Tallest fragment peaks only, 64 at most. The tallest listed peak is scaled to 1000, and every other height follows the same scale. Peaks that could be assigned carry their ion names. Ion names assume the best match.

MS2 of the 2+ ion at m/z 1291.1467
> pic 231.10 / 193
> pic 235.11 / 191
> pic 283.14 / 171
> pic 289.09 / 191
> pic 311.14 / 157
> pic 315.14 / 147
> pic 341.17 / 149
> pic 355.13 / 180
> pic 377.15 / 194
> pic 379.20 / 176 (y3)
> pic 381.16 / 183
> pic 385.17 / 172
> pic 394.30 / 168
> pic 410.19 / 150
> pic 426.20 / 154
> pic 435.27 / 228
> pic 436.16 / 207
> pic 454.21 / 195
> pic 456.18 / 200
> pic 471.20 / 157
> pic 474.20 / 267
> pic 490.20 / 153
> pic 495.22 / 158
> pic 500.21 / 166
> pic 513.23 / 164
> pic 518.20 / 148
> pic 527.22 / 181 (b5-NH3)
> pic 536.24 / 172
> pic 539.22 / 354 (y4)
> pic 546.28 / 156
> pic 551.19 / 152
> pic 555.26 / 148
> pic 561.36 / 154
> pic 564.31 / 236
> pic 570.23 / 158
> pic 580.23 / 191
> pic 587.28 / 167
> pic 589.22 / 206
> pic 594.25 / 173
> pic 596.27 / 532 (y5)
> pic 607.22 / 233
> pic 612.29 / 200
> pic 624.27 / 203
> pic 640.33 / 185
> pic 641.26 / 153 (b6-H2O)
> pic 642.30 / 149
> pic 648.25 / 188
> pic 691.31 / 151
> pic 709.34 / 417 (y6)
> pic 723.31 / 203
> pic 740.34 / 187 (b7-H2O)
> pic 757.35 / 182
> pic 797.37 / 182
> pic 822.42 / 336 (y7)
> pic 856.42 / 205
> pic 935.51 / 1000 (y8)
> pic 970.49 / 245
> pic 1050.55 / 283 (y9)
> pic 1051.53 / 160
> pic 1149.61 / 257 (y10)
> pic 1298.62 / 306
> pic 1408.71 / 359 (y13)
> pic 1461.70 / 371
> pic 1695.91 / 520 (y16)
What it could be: {"GQTEQDVQSTVSTAVDLLLGC(cam)FGR": "90%"}
Mods: carbamidomethylation on C21
Molecular formula: C108H177N31O40S
Backbone bonds with an ion: 10 of 23
Protein: Arginase (ARG1, A0A671WQ21)
Residues: 304-327
Measured neutral mass: 2580.279 Da

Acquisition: Sample from Sparus aurata. The study examines how liver protein abundance in juvenile gilthead sea bream changes when water temperature drops, mimicking winter conditions. Fish in recirculating aquaculture tanks were cooled from 18 °C to 11 °C over 4 weeks, then held at 11 °C for 4 more weeks. Livers were sampled at the start (t0), end of cooling (t1) and end of cold maintenance (t2), pooled in three pools of three fish per time point, and analysed by label-free shotgun proteomics with two technical replicates. Experimental condition: material: liver (pool of three fish); time: t1 (end of 4-week cooling to 11 °C); medium: experimental feed formulation; setting: recirculating aquaculture system tanks; extract: urea/thiourea/CHAPS protein extract, filter-aided tryptic digest. Digestion was done with trypsin. Instrument used: Q-Tof Ultima.